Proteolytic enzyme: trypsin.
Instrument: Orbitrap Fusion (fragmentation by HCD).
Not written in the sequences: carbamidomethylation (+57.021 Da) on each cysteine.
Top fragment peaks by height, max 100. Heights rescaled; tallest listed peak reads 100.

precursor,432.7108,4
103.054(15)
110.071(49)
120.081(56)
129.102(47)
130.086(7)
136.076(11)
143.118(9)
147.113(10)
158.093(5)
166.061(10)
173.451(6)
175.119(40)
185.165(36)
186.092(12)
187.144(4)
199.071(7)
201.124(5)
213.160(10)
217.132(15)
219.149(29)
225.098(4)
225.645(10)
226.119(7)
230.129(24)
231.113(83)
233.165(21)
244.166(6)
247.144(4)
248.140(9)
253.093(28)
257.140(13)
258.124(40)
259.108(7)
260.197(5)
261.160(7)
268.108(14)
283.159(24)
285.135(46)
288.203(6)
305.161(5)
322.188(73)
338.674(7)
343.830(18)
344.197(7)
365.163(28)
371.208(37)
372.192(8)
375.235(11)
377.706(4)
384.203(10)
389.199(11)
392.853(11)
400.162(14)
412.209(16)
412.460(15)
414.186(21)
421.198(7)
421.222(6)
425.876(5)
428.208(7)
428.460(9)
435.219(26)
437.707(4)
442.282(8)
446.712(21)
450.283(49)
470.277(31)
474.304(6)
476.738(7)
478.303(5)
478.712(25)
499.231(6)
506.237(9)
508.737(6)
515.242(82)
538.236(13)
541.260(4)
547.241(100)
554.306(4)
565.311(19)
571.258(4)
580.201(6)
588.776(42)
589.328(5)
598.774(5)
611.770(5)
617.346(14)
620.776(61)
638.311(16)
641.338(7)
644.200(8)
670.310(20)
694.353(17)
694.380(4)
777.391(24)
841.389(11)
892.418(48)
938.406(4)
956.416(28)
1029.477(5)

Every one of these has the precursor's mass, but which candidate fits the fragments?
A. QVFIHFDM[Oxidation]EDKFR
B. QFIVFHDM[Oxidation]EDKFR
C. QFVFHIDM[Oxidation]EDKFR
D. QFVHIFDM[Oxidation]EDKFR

Which one? B, QFIVFHDM[Oxidation]EDKFR. Number of matched b and y ions: 13 for A, 16 for B, 11 for C and 11 for D.

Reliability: very strong
Ion assignments:
imm H	110.07
imm F	120.08
y1-NH3	158.09
y1	175.12
internal-IV-CO	185.17
internal-IV	213.16
y3-NH3 2+	217.13
internal-VF-CO	219.15
internal-HD-CO	225.10
y3 2+	225.65
internal-FI-CO	233.17
internal-VF	247.14
a2	248.14
internal-HD	253.09
internal-FH-CO	257.14
b2-H2O	258.12
b2-NH3	259.11
internal-FI	261.16
y4 2+	283.16
internal-FH	285.14
y2-NH3	305.16
y2	322.19
y5-H2O 2+	338.67
y8 3+	365.16
b3-H2O	371.21
b3-NH3	372.19
b6-H2O 2+	377.71
internal-VFH	384.20
y6-CH4SO 2+	389.20
internal-FHD	400.16
y9 3+	414.19
y6 2+	421.20
precursor-H2O 4+	428.21
precursor-NH3 4+	428.46
b7-H2O 2+	435.22
y7-CH4SO 2+	446.71
y3	450.28
b4-H2O	470.28
y7 2+	478.71
internal-VFHD	499.23
b8-H2O 2+	508.74
y8-CH4SO 2+	515.24
y8-H2O 2+	538.24
y8 2+	547.24
y4	565.31
y9-CH4SO 2+	588.78
y9-H2O 2+	611.77
b5-H2O	617.35
y9 2+	620.78
y10-CH4SO 2+	638.31
y10 2+	670.31
y5	694.35
y6-CH4SO	777.39
y6	841.39
y7-CH4SO	892.42
y7-H2O	938.41
y7	956.42
y8-CH4SO	1029.48